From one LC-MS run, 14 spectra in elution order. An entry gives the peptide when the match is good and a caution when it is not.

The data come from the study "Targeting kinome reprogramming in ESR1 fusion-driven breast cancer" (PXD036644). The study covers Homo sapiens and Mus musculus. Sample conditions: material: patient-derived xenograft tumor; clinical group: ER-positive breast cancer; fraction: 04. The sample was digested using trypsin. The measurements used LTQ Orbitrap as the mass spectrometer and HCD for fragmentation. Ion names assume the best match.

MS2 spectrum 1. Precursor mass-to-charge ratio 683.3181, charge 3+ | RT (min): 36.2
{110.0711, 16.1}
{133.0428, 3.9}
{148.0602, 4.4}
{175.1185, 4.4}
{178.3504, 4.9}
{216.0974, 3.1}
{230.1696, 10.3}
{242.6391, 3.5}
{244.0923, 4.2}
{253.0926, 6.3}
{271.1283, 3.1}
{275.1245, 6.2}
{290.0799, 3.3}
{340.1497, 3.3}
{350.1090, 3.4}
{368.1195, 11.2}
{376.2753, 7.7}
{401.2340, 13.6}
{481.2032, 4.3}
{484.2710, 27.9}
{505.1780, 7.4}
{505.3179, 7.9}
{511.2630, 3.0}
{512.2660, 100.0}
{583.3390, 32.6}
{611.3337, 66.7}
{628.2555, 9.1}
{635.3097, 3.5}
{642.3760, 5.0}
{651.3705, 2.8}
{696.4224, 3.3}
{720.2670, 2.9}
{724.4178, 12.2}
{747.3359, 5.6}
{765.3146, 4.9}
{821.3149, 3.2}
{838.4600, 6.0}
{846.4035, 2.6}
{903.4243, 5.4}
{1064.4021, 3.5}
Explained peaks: 148.06 (y1 +E), 628.26 (y5), 765.31 (y6 +H), 512.27 (b3 +[TMT6plex]-D[Dehydrated]GQ), 611.33 (b4 +V), 724.42 (b5 +I), 838.46 (b6 +N), 484.27 (a3), 583.34 (a4), 696.42 (a5), 216.10 (internal-SQ), 244.09 (internal-NE), 253.09 (internal-HD), 275.12 (internal-HH), 368.12 (internal-HDD), 481.20 (internal-HDDL), 505.18 (internal-HHDD), 110.07 (imm. H), 230.17 (intact tag)
Plausible peptides:
- [TMT6plex]-D[Dehydrated]GQVINETSQHHDDLE (prob. 40%)
Precursor neutral mass: 2046.932 Da

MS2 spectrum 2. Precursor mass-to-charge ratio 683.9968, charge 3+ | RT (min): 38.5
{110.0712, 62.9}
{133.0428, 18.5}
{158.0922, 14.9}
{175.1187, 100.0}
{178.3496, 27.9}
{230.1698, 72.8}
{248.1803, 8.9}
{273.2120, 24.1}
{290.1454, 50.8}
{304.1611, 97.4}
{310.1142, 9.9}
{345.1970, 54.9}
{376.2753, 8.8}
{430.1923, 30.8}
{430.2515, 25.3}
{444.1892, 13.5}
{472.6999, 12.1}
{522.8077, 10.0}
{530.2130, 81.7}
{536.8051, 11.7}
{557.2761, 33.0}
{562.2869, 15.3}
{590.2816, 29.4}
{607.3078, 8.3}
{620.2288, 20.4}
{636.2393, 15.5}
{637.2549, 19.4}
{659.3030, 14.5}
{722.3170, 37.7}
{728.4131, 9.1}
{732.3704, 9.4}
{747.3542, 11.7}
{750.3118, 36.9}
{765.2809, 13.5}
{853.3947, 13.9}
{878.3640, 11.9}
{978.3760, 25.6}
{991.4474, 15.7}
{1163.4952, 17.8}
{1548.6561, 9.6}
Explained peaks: 175.12 (y1 +R), 304.16 (y2 +E), 637.25 (y4 +W[Dioxidation]D), 978.38 (y7 +PED), 747.35 (y10^2+ +ASK[TMT6plex]), 853.39 (y12^2+ +PD), 345.20 (b1 +[TMT6plex]-D), 557.28 (b3 +PD), 536.81 (b6^2+ +ASK[TMT6plex]), 158.09 (y1-NH3), 620.23 (y4-NH3), 728.41 (internal-PDASK[TMT6plex]), 230.17 (intact tag)
Plausible peptides:
- [TMT6plex]-DPDASK[TMT6plex]PEDW[Dioxidation]DER (prob. 90%)
Precursor neutral mass: 2048.969 Da

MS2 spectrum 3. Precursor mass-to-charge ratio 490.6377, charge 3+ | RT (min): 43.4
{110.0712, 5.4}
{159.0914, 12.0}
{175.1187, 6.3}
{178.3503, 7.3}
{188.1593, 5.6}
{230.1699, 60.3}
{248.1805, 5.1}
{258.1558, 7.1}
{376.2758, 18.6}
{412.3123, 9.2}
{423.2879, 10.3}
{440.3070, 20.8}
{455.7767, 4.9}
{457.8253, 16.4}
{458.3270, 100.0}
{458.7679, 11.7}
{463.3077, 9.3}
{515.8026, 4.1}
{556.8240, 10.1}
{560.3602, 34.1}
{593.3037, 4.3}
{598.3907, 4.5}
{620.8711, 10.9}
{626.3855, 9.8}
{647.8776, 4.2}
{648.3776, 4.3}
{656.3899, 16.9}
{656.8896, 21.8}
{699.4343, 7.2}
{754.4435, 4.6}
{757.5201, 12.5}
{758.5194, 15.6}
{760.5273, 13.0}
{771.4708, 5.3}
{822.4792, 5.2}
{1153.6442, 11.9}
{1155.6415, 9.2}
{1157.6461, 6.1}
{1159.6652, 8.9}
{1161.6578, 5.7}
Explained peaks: 376.28 (y1 +K[TMT6plex]), 463.31 (y2 +S), 560.36 (y3 +P), 515.80 (y6^2+ +WQR), 440.31 (b2 +[TMT6plex]-PI), 626.39 (b3 +W), 754.44 (b4 +Q), 455.78 (b5^2+ +R), 699.43 (y4-NH3), 412.31 (a2), 598.39 (a3), 159.09 (imm. W), 230.17 (intact tag)
Plausible peptides:
- [TMT6plex]-PIWQRPSK[TMT6plex] (prob. 99%)
Precursor neutral mass: 1468.891 Da

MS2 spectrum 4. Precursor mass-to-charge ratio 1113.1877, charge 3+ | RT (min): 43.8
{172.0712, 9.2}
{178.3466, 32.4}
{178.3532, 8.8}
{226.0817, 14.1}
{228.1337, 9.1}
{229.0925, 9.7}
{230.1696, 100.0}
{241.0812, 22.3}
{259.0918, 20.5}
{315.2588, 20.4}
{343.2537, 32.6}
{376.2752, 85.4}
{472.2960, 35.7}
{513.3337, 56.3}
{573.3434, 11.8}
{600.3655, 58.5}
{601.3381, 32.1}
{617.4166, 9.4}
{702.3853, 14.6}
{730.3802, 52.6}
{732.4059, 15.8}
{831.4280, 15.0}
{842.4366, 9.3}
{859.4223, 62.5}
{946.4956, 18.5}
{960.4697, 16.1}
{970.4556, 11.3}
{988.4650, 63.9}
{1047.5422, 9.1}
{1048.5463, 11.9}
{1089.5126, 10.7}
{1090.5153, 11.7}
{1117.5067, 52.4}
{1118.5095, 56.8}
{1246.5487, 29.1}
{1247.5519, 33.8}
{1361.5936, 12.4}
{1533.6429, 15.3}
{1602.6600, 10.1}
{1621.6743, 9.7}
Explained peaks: 376.28 (y1 +K[TMT6plex]), 513.33 (y2 +H), 600.37 (y3 +S), 946.50 (y6 +SQM), 1047.54 (y7 +T), 343.25 (b1 +[TMT6plex]-I), 472.30 (b2 +E), 601.34 (b3 +E), 730.38 (b4 +E), 859.42 (b5 +E), 988.47 (b6 +E), 1117.51 (b7 +E), 1246.55 (b8 +E), 842.44 (y5-NH3), 970.46 (b6-H2O), 315.26 (a1), 573.34 (a3), 702.39 (a4), 831.43 (a5), 960.47 (a6), 1089.51 (a7), 172.07 (internal-NG), 228.13 (internal-VQ), 229.09 (internal-NN), 241.08 (internal-EE-H2O), 259.09 (internal-EE), 230.17 (intact tag), 1048.55 (y7 isotope), 1090.52 (a7 isotope), 1118.51 (b7 isotope), 1247.55 (b8 isotope)
Plausible peptides:
- [TMT6plex]-IEEEEEEENGDSVVQNNNTSQMSHK[TMT6plex] picked at isotope +3 (prob. 55%)
- [TMT6plex]-IEEEEEEEN[Deamidated]GDSVVQNNNTSQMSHK[TMT6plex] picked at isotope +2 (prob. 40%)
The extra dalton could be deamidation or an isotope peak.
Precursor neutral mass: 3336.541 Da (M+3 peak)

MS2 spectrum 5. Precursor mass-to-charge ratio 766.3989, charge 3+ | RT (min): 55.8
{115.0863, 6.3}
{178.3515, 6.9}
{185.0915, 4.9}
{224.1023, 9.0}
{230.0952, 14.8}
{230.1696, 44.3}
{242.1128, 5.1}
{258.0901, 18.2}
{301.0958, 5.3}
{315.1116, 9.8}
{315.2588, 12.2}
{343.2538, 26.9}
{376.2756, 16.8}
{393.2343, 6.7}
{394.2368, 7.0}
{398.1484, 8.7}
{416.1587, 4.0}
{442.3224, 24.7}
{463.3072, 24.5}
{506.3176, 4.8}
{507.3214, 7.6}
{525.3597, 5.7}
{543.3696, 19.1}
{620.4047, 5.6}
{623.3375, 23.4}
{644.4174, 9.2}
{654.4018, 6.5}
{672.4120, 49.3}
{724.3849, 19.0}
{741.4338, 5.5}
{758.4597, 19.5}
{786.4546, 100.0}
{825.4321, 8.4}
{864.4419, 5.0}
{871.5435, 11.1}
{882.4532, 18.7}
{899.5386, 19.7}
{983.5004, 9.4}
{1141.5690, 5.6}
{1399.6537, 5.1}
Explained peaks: 376.28 (y1 +K[TMT6plex]), 463.31 (y2 +S), 623.34 (y3 +C[Carbamidomethyl]), 724.38 (y4 +T), 825.43 (y5 +T), 882.45 (y6 +G), 983.50 (y7 +T), 1141.57 (y9 +GT), 343.25 (b1 +[TMT6plex]-I), 442.32 (b2 +V), 543.37 (b3 +T), 672.41 (b4 +E), 786.45 (b5 +N), 899.54 (b6 +I), 864.44 (y6-H2O), 525.36 (b3-H2O), 654.40 (b4-H2O), 315.26 (a1), 644.42 (a4), 758.46 (a5), 871.54 (a6), 230.10 (internal-PC[Carbamidomethyl]-CO), 258.09 (internal-PC[Carbamidomethyl]), 315.11 (internal-PC[Carbamidomethyl]G), 416.16 (internal-PC[Carbamidomethyl]GT), 230.17 (intact tag)
Plausible peptides:
- [TMT6plex]-IVTENIPC[Carbamidomethyl]GTTGTTC[Carbamidomethyl]SK[TMT6plex] (prob. 95%)
Precursor neutral mass: 2296.175 Da

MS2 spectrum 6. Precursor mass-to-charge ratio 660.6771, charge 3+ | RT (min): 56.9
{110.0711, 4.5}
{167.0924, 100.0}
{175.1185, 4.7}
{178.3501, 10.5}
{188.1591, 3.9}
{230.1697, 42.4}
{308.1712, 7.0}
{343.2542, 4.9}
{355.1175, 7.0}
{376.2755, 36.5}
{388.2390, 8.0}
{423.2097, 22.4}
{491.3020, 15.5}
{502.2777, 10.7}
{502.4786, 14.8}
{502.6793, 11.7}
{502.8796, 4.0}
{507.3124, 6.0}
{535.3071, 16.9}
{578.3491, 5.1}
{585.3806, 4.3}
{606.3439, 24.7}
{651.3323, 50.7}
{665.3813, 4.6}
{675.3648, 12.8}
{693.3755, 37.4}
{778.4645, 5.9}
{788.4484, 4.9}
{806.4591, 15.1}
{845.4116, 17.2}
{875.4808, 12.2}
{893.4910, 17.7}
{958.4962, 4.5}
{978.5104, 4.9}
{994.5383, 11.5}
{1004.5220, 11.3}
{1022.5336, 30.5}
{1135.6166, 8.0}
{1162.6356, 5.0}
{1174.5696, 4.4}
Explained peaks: 376.28 (y1 +K[TMT6plex]), 491.30 (y2 +D), 651.33 (y3 +C[Carbamidomethyl]), 845.41 (y4 +H[Carbamidomethyl]), 423.21 (y4^2+), 958.50 (y5 +L), 1174.57 (y7 +SE), 388.24 (b2 +[TMT6plex]-GT), 535.31 (b3 +F), 606.34 (b4 +A), 693.38 (b5 +S), 806.46 (b6 +L), 893.49 (b7 +S), 1022.53 (b8 +E), 1135.62 (b9 +L), 675.36 (b5-H2O), 788.45 (b6-H2O), 875.48 (b7-H2O), 1004.52 (b8-H2O), 507.31 (a3), 578.35 (a4), 665.38 (a5), 778.46 (a6), 994.54 (a8), 308.17 (internal-LH[Carbamidomethyl]), 355.12 (internal-H[Carbamidomethyl]C[Carbamidomethyl]), 110.07 (imm. H), 230.17 (intact tag)
Plausible peptides:
- [TMT6plex]-GTFASLSELH[Carbamidomethyl]C[Carbamidomethyl]DK[TMT6plex] (prob. 90%)
Precursor neutral mass: 1979.009 Da

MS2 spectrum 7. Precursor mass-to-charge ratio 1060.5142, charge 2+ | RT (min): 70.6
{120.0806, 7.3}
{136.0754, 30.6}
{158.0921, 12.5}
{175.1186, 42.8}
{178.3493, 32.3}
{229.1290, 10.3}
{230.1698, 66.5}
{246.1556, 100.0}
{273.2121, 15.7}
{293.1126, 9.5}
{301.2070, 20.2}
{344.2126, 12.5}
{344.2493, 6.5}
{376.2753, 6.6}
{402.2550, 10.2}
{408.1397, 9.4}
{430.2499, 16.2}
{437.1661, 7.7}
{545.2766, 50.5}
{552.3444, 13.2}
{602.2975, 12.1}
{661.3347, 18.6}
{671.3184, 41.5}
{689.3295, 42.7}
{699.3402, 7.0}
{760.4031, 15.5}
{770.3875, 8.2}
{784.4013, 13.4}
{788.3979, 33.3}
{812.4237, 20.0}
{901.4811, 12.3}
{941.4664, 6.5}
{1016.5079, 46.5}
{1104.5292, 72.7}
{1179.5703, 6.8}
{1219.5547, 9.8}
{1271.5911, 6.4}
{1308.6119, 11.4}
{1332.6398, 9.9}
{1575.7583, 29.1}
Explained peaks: 175.12 (y1 +R), 246.16 (y2 +A), 699.34 (y6), 812.42 (y7 +L), 941.47 (y8 +E), 1104.53 (y9 +Y), 1219.55 (y10 +D), 1332.64 (y11 +I), 1575.76 (y14 +GSV), 301.21 (b1 +[TMT6plex]-A), 430.25 (b2 +E), 545.28 (b3 +D), 602.30 (b4 +G), 689.33 (b5 +S), 788.40 (b6 +V), 901.48 (b7 +I), 1016.51 (b8 +D), 1179.57 (b9 +Y), 1308.61 (b10 +E), 158.09 (y1-NH3), 229.13 (y2-NH3), 671.32 (b5-H2O), 770.39 (b6-H2O), 273.21 (a1), 402.26 (a2), 661.33 (a5), 760.40 (a6), 293.11 (internal-YE), 408.14 (internal-DYE), 136.08 (imm. Y), 230.17 (intact tag)
Plausible peptides:
- [TMT6plex]-AEDGSVIDYELID[Dehydrated]QDAR (prob. 45%)
- [TMT6plex]-AEDGSVIDYELIDQD[Dehydrated]AR (prob. 45%)
These differ only in where the modification sits.
Precursor neutral mass: 2119.014 Da

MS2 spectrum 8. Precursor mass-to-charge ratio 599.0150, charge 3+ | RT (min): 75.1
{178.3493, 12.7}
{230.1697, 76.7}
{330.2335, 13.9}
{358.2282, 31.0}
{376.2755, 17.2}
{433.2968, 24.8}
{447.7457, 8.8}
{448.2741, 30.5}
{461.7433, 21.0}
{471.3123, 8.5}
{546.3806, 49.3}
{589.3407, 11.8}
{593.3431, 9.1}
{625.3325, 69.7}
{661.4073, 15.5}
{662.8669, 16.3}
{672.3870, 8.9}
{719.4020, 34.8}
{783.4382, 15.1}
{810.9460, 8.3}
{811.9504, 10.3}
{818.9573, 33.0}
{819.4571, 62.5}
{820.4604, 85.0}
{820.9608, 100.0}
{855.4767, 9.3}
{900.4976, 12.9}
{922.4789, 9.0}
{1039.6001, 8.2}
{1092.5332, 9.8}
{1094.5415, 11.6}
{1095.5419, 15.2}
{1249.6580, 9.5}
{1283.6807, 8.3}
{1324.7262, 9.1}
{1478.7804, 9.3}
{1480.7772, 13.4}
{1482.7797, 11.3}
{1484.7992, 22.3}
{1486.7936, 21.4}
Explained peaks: 376.28 (y1 +K[TMT6plex]), 433.30 (y2 +G), 546.38 (y3 +I), 661.41 (y4 +D), 1324.73 (y11), 662.87 (y11^2+), 719.40 (y12^2+ +L), 358.23 (b1 +[TMT6plex]-Q), 471.31 (b2 +L), 672.39 (b5 +GGS), 922.48 (b7 +VE[Cation:Na]), 1249.66 (b10 +LVD), 330.23 (a1), 593.34 (parent-NH3^3+), 230.17 (intact tag)
Plausible peptides:
- [TMT6plex]-QLGGSVELVDIGK[TMT6plex], carrying a sodium ion in place of a proton (+21.982 Da) at an undetermined site (prob. 90%)
Precursor neutral mass: 1794.023 Da

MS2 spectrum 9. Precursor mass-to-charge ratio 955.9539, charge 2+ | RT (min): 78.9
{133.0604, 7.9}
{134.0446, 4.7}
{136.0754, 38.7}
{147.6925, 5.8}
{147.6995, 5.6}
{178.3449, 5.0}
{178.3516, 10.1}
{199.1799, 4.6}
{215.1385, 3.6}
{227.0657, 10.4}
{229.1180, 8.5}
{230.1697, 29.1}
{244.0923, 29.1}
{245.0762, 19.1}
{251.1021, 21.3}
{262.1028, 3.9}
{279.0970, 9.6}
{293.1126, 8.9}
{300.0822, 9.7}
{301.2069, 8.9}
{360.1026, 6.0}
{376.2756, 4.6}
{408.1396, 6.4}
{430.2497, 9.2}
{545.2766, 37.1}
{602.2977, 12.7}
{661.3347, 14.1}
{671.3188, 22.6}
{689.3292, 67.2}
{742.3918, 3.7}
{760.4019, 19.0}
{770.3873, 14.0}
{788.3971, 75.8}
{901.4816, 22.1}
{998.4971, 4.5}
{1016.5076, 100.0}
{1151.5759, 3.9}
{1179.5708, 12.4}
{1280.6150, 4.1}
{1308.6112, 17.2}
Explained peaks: 134.04 (y1 +D), 262.10 (y2 +Q), 301.21 (b1 +[TMT6plex]-A), 430.25 (b2 +E), 545.28 (b3 +D), 602.30 (b4 +G), 689.33 (b5 +S), 788.40 (b6 +V), 901.48 (b7 +I), 1016.51 (b8 +D), 1179.57 (b9 +Y), 1308.61 (b10 +E), 244.09 (y2-H2O), 245.08 (y2-NH3), 360.10 (y3-NH3), 671.32 (b5-H2O), 770.39 (b6-H2O), 998.50 (b8-H2O), 661.33 (a5), 760.40 (a6), 1151.58 (a9), 1280.62 (a10), 229.12 (internal-ID), 251.10 (internal-DY-CO), 279.10 (internal-DY), 293.11 (internal-YE), 408.14 (internal-DYE), 136.08 (imm. Y), 230.17 (intact tag)
Plausible peptides:
- [TMT6plex]-AEDGSVIDYELIDQD (prob. 99%)
Precursor neutral mass: 1909.893 Da
Peptide ends: one end was not made by the enzyme

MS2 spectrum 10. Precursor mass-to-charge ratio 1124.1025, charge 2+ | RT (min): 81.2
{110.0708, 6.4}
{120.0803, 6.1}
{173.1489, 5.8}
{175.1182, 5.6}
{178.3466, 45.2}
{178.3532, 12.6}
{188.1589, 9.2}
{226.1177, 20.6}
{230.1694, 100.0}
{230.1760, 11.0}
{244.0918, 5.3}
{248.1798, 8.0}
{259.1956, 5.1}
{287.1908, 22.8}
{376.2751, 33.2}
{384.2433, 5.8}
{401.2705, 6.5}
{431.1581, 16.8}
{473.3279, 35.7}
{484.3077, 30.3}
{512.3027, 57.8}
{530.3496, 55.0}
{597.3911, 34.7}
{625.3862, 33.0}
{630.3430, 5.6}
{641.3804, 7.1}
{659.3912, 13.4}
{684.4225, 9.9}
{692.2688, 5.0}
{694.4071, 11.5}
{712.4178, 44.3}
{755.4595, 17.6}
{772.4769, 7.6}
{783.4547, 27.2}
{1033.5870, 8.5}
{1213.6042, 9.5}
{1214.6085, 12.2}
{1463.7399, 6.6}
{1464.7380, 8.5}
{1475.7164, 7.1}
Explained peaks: 376.28 (y1 +K[TMT6plex]), 473.33 (y2 +P), 530.35 (y3 +G), 659.39 (y4 +E), 772.48 (y5 +L), 1033.59 (y7 +FN), 1463.74 (y11), 287.19 (b1 +[TMT6plex]-G), 384.24 (b2 +P), 512.30 (b3 +Q), 625.39 (b4 +I), 712.42 (b5 +S), 783.45 (b6 +A), 1213.60 (b10), 641.38 (y4-H2O), 694.41 (b5-H2O), 259.20 (a1), 484.31 (a3), 597.39 (a4), 684.42 (a5), 755.46 (a6), 226.12 (internal-PQ), 431.16 (internal-PSMD), 692.27 (internal-PSMDFN), 120.08 (imm. F), 230.17 (intact tag), 1214.61 (b10 isotope), 1464.74 (y11 isotope)
Plausible peptides:
- [TMT6plex]-GPQISAPSMDFNLEGPK[TMT6plex] picked at isotope +1 (prob. 99%)
Precursor neutral mass: 2246.190 Da (M+1 peak)

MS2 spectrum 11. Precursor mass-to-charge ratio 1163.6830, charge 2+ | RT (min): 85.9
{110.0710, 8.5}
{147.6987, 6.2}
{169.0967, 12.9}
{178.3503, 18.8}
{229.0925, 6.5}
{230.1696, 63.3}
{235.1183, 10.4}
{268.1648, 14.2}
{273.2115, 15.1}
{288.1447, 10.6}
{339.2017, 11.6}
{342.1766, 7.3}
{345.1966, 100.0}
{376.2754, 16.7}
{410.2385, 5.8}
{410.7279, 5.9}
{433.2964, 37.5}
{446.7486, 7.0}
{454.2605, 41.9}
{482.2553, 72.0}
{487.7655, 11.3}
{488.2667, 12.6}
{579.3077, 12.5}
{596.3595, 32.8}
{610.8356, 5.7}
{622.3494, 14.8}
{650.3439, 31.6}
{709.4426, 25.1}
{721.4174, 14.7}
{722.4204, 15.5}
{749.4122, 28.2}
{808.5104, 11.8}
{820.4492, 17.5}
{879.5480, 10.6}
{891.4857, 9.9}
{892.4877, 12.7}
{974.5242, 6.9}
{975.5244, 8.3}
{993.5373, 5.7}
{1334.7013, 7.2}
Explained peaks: 376.28 (y1 +K[TMT6plex]), 433.30 (y2 +G), 596.36 (y3 +Y), 709.44 (y4 +L), 808.51 (y5 +V), 879.55 (y6 +A), 345.20 (b1 +[TMT6plex]-D), 482.26 (b2 +H), 579.31 (b3 +P), 650.34 (b4 +A), 749.41 (b5 +V), 820.45 (b6 +A), 891.49 (b7 +A), 975.52 (b17^2+), 974.52 (b8-H2O), 454.26 (a2), 622.35 (a4), 721.42 (a5), 169.10 (internal-PA), 229.09 (internal-NN), 235.12 (internal-HP), 268.16 (internal-PAV), 339.20 (internal-PAVA), 342.18 (internal-LNN), 410.24 (internal-PAVAA), 110.07 (imm. H), 230.17 (intact tag), 722.42 (a5 isotope), 892.49 (b7 isotope)
Plausible peptides:
- [TMT6plex]-DHPAVAATLNNLAVLYGK[TMT6plex] picked at isotope +1 (prob. 80%)
- [TMT6plex]-DHPAVAATLNN[Deamidated]LAVLYGK[TMT6plex] (prob. 5%)
- [TMT6plex]-DHPAVAATLN[Deamidated]NLAVLYGK[TMT6plex] (prob. 5%)
The extra dalton could be deamidation or an isotope peak.
Precursor neutral mass: 2325.351 Da (M+1 peak)

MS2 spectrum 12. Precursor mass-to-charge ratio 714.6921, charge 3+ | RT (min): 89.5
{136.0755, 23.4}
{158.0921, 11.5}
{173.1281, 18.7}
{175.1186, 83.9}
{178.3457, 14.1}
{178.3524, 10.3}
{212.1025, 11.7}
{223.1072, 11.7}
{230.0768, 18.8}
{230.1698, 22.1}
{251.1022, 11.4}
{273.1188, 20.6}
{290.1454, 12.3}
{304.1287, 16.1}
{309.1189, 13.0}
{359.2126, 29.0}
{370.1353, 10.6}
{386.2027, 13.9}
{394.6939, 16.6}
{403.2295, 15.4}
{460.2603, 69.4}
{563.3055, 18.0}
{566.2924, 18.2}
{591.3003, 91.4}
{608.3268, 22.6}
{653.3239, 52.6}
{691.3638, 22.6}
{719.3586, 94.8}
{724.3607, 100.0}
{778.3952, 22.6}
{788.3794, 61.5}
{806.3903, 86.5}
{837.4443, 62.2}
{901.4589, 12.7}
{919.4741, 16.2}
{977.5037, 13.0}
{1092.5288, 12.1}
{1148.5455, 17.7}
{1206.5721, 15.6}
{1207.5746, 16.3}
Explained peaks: 175.12 (y1 +R), 290.15 (y2 +D), 403.23 (y3 +L), 566.29 (y4 +Y), 653.32 (y5 +S), 724.36 (y6 +A), 837.44 (y7 +L), 359.21 (b1 +[TMT6plex]-E), 460.26 (b2 +T), 591.30 (b3 +M), 719.36 (b4 +Q), 806.39 (b5 +S), 919.47 (b6 +L), 158.09 (y1-NH3), 273.12 (y2-NH3), 386.20 (y3-NH3), 1206.57 (y10-NH3), 788.38 (b5-H2O), 901.46 (b6-H2O), 563.31 (a3), 691.36 (a4), 778.40 (a5), 223.11 (internal-SY-CO), 251.10 (internal-SY), 136.08 (imm. Y), 230.17 (intact tag), 1207.57 (y10-NH3 isotope)
Plausible peptides:
- [TMT6plex]-ETMQSLN[Deamidated]DRLASYLDR (prob. 70%)
- [TMT6plex]-ETMQSLNDRLASYLDR picked at isotope +1 (prob. 20%)
The extra dalton could be deamidation or an isotope peak.
Precursor neutral mass: 2141.054 Da

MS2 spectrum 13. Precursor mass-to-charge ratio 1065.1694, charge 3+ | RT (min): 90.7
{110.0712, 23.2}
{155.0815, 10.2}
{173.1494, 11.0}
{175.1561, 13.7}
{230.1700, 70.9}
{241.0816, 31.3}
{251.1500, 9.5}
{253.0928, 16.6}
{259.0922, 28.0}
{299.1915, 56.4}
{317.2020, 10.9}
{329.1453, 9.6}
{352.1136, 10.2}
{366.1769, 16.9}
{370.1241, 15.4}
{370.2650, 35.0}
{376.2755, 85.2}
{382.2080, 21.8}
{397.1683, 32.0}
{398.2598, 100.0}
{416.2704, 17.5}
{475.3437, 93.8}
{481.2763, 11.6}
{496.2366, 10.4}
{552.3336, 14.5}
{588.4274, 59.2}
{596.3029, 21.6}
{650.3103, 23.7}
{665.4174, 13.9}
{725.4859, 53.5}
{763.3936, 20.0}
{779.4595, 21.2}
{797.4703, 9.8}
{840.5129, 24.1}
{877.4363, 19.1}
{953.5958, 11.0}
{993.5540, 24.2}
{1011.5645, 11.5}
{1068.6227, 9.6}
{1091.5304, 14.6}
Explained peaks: 376.28 (y1 +K[TMT6plex]), 475.34 (y2 +V), 588.43 (y3 +L), 725.49 (y4 +H), 840.51 (y5 +D), 953.60 (y6 +I), 1068.62 (y7 +D), 397.17 (b1 +[TMT6plex]-S[Phospho]), 496.24 (b2 +V), 650.31 (b4 +PG), 763.39 (b5 +L), 877.44 (b6 +N), 1091.53 (b8 +VD), 398.26 (b2-H3PO4), 552.33 (b4-H3PO4), 665.42 (b5-H3PO4), 779.46 (b6-H3PO4), 993.55 (b8-H3PO4), 155.08 (internal-PG), 241.08 (internal-EE-H2O), 251.15 (internal-HL), 253.09 (internal-DH), 259.09 (internal-EE), 329.15 (internal-NVD), 366.18 (internal-IDH), 382.21 (internal-PGLN), 481.28 (internal-PGLNV), 596.30 (internal-PGLNVD), 110.07 (imm. H), 230.17 (intact tag)
Plausible peptides:
- [TMT6plex]-S[Phospho]VPGLNVDMEEEEEEEDIDHLVK[TMT6plex] (prob. 98%)
Precursor neutral mass: 3192.486 Da

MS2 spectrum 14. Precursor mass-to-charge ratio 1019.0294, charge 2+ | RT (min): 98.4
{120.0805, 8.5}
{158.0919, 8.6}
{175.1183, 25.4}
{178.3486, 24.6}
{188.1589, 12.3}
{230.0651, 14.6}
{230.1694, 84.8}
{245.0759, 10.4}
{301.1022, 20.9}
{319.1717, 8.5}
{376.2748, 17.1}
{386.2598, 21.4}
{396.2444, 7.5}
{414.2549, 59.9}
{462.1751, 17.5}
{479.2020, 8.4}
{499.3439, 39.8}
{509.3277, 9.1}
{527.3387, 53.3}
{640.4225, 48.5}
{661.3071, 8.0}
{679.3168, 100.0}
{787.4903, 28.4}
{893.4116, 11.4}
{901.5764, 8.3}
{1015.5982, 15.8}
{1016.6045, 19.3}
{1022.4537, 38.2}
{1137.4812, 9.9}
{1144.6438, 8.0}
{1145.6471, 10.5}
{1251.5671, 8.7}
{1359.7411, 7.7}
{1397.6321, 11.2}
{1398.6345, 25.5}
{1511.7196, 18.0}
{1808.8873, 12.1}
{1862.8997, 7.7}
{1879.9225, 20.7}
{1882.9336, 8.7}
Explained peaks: 175.12 (y1 +R), 319.17 (y3 +GS), 479.20 (y4 +C[Carbamidomethyl]), 679.32 (y6 +SL), 893.41 (y8 +VD), 1022.45 (y9 +E), 1137.48 (y10 +D), 1397.63 (y12 +FI), 414.25 (b2 +[TMT6plex]-PS), 527.34 (b3 +I), 640.42 (b4 +I), 787.49 (b5 +F), 1015.60 (b7 +ID), 1144.64 (b8 +E), 158.09 (y1-NH3), 462.18 (y4-NH3), 661.31 (y6-H2O), 396.24 (b2-H2O), 509.33 (b3-H2O), 386.26 (a2), 499.34 (a3), 245.08 (internal-DE), 120.08 (imm. F), 230.17 (intact tag), 1016.60 (b7 isotope), 1145.65 (b8 isotope)
Plausible peptides:
- [TMT6plex]-PSIIFIDEVDSLC[Carbamidomethyl]GSR (prob. 99%)
Precursor neutral mass: 2036.044 Da